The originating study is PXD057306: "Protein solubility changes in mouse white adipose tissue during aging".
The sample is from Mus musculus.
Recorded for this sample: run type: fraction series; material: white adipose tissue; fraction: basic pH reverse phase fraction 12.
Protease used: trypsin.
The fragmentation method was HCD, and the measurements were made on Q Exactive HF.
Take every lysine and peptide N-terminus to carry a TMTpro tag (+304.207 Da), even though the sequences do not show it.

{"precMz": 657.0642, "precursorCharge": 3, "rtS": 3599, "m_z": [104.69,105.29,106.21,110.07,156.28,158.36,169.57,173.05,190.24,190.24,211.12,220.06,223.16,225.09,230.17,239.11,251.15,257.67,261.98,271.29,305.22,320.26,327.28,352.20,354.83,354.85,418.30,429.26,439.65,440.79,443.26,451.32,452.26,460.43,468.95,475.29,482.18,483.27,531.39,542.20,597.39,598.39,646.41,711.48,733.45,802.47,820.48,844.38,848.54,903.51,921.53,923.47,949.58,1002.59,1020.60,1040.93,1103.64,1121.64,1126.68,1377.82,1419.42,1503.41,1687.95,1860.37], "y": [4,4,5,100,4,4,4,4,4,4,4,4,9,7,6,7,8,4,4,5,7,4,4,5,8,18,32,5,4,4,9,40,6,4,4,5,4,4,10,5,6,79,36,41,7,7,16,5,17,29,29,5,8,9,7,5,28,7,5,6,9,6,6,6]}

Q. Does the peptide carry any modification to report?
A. No reportable modification.

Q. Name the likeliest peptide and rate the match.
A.
  LLDSSTVTHLFK (very high)

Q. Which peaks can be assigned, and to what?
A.
- y1, 451.32
- y2, 598.39
- y3, 711.48
- y4, 848.54
- y5, 949.58
- y5++, 475.29
- b1, 418.30
- b2, 531.39
- b3, 646.41
- b4, 733.45
- b5, 820.48
- b6, 921.53
- b7, 1020.60
- b8, 1121.64
- b5-H2O, 802.47
- b6-H2O, 903.51
- b7-H2O, 1002.59
- b8-H2O, 1103.64
- int TH-CO, 211.12
- int HL-CO, 223.16
- int TH, 239.11
- int HL, 251.15
- int THL, 352.20
- imm. H, 110.07
- cleaved tag, 305.22

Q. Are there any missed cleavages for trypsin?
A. None present.